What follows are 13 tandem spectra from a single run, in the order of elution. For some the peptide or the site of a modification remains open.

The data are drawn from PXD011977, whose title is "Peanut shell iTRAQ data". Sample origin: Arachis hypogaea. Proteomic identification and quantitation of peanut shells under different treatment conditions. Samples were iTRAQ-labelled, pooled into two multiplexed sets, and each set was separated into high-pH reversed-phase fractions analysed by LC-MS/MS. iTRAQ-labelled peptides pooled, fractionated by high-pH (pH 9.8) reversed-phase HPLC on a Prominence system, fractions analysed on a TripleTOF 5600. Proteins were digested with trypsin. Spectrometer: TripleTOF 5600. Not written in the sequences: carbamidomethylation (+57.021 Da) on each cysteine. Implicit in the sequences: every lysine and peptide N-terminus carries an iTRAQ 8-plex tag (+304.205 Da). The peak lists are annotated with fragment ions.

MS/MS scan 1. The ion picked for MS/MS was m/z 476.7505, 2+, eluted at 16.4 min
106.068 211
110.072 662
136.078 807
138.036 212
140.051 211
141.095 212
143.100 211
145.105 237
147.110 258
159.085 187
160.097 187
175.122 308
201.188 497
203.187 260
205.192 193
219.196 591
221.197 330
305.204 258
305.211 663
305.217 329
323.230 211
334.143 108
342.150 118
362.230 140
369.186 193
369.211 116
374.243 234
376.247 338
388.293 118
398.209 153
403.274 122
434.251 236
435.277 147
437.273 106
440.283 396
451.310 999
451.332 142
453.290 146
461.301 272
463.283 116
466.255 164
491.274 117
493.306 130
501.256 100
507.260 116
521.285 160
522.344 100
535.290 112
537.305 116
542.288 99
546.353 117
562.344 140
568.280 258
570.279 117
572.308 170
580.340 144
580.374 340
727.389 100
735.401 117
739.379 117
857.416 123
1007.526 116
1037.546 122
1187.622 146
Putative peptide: not identified
Neutral mass: 951.486 Da

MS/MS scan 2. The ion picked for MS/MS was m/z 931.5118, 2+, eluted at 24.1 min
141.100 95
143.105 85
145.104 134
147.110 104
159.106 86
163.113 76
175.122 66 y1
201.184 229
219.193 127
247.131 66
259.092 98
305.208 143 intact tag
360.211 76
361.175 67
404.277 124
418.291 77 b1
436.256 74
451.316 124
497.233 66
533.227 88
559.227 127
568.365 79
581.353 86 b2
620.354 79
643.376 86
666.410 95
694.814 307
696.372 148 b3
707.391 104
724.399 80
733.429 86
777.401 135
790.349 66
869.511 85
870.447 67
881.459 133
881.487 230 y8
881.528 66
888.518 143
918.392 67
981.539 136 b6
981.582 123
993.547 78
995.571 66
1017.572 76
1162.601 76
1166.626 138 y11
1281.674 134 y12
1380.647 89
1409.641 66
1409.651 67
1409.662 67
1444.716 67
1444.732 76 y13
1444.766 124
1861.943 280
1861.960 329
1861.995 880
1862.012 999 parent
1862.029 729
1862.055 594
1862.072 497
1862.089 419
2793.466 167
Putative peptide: LYDTALPPTSNPIR
Confidence in the match: low, 60%
Neutral mass: 1861.009 Da

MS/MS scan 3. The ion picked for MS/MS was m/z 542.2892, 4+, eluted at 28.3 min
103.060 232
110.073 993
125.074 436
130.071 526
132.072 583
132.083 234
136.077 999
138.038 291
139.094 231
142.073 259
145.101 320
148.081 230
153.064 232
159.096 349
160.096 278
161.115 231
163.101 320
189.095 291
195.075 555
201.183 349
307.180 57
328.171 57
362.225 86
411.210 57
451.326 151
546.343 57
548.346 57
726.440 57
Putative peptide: unassigned
Neutral mass: 2165.128 Da

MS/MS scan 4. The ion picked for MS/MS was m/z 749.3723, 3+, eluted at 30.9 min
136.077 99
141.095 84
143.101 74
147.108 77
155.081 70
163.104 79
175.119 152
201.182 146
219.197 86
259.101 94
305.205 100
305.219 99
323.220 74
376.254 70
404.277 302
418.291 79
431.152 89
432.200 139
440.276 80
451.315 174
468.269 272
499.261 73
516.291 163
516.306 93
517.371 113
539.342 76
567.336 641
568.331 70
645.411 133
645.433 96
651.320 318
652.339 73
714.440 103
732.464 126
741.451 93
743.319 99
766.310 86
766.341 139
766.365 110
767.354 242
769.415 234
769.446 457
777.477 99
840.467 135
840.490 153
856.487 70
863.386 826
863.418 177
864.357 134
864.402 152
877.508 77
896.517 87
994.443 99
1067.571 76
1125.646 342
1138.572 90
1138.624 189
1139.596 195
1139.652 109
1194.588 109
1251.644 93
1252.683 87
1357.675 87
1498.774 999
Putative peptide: unidentified
Neutral mass: 2245.095 Da

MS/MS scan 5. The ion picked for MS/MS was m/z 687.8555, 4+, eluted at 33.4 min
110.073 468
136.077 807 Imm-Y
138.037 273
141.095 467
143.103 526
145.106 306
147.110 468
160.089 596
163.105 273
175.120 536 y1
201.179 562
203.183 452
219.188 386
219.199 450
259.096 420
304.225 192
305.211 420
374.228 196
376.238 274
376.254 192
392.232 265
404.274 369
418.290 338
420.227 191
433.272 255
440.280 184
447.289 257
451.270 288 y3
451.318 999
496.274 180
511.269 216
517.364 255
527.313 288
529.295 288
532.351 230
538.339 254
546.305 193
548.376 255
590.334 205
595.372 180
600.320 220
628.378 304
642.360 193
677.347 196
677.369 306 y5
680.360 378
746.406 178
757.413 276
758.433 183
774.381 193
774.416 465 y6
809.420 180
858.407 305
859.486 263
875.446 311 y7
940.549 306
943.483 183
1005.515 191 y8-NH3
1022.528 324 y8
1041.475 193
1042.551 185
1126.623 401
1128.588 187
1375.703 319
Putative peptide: NSRDGRSYSTNLAFTPPEYLR
Confidence in the match: medium, 75%
Neutral mass: 2747.393 Da

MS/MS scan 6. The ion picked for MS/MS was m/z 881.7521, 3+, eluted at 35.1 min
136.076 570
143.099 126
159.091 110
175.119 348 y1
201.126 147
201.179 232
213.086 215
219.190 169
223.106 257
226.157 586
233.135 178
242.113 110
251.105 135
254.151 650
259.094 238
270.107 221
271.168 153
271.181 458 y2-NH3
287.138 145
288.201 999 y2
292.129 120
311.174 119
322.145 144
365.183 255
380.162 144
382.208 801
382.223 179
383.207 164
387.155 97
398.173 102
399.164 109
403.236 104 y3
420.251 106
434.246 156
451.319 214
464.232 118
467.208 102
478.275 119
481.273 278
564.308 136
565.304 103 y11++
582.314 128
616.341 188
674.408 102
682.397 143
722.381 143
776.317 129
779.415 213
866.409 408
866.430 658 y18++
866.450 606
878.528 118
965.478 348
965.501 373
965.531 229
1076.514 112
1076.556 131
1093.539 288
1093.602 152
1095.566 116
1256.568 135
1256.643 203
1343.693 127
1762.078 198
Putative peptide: M(ox)VDMDVFGAGGNLGGAPTTEDLR
Confidence in the match: very low, 20%
Other contenders: EDDYSSSRSWILM(ox)HNVDLR (very low, 10%); MVDM(ox)DVFGAGGNLGGAPTTEDLR (very low, 5%); M(ox)VDMDVFGAGGDLGAAPSTQDLR (very low, 5%)
Neutral mass: 2642.234 Da

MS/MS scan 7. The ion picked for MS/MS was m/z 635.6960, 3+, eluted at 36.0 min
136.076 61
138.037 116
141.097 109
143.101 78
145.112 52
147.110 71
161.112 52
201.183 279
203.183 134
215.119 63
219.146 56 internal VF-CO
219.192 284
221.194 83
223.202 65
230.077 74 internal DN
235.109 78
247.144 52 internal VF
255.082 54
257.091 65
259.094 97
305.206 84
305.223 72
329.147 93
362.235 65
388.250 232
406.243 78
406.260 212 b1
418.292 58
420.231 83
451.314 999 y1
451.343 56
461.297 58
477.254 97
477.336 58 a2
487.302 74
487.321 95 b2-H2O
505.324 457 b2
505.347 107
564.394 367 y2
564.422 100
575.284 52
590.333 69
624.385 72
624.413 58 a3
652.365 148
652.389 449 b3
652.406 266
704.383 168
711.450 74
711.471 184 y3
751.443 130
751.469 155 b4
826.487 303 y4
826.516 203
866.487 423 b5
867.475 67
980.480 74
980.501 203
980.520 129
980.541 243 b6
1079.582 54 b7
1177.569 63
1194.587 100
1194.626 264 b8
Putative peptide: TVFVDNVDFLK
Confidence in the match: high, 99%
Error: -10.9 ppm; Backbone bonds with an ion: 10 of 10; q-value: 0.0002; Neutral mass: 1904.066 Da

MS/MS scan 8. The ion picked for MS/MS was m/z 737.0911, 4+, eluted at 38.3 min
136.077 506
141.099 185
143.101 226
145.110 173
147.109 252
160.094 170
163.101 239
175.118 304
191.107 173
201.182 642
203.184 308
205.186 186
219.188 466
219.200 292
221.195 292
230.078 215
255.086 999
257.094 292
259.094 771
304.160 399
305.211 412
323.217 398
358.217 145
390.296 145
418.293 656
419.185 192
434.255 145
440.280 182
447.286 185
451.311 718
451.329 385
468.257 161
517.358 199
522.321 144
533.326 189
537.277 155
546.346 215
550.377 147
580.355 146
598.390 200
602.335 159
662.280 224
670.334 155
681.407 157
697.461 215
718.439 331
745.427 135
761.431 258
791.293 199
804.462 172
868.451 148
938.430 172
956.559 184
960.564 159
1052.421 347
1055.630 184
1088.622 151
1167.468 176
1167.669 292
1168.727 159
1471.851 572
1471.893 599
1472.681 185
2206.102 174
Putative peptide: no reliable match
Neutral mass: 2944.335 Da

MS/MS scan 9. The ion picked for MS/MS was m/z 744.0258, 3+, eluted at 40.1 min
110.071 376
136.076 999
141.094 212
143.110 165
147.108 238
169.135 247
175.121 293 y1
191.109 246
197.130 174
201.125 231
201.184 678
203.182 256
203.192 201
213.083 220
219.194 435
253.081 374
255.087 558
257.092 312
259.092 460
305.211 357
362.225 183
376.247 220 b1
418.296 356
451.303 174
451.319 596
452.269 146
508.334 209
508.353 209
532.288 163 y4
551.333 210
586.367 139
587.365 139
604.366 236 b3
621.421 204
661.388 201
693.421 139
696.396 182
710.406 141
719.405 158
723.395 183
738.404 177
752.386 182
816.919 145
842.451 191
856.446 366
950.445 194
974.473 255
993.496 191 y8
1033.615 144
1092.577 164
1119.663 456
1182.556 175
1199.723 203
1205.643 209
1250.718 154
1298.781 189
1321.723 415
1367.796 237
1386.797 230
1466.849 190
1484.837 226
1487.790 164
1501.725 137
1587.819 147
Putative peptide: ALDTTECAAM(ox)VNTNSRR
Confidence in the match: very low, 30%
Neutral mass: 2229.056 Da

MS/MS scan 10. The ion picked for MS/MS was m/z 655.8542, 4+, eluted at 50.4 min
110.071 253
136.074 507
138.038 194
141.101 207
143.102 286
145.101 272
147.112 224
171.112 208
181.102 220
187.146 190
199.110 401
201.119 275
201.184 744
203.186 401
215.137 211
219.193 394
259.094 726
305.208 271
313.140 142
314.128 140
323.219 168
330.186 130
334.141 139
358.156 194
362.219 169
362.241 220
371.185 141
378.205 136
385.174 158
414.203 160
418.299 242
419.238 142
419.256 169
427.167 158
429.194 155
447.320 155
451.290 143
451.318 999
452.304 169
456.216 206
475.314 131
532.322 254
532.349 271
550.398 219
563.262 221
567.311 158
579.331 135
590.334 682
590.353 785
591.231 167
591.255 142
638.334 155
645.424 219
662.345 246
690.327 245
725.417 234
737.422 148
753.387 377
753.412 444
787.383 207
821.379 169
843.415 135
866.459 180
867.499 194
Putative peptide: no confident match
Neutral mass: 2619.388 Da

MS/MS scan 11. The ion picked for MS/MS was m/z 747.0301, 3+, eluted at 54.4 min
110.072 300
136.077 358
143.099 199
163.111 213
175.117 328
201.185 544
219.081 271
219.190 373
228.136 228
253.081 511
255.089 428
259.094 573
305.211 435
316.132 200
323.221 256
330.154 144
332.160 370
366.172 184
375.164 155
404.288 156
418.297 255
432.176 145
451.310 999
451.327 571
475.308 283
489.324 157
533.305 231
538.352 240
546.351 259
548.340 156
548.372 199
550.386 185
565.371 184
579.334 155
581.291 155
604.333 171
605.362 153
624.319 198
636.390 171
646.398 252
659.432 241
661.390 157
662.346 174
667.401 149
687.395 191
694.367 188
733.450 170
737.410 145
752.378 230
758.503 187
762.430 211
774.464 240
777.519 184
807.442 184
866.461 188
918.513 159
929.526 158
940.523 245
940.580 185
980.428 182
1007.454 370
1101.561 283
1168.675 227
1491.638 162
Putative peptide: not identified
Neutral mass: 2238.068 Da

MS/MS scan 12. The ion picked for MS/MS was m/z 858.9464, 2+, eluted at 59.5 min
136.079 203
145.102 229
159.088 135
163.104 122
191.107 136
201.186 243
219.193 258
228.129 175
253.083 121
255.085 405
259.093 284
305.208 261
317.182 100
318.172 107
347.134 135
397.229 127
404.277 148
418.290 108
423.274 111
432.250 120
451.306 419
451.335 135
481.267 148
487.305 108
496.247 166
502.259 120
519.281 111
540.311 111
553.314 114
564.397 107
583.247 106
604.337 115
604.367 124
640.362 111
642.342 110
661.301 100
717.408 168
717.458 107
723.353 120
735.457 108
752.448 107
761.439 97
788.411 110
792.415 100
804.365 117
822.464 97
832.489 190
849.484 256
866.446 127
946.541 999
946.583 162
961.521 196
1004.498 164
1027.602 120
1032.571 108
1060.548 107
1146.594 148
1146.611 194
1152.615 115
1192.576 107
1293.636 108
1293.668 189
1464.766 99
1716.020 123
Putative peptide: no confident match
Neutral mass: 1715.878 Da

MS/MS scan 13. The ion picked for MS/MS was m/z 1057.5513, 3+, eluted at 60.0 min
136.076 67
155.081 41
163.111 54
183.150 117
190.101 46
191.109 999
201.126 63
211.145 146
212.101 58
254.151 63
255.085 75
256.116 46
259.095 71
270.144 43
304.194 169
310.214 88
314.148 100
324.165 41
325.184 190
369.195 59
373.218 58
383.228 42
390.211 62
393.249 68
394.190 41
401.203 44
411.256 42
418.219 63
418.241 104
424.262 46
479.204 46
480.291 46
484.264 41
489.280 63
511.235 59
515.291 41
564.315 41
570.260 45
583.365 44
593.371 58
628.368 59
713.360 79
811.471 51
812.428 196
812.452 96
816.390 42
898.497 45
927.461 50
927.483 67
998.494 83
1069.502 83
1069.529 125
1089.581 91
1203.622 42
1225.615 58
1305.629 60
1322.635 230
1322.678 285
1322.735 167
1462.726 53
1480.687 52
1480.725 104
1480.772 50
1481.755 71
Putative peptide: no reliable match
Neutral mass: 3169.632 Da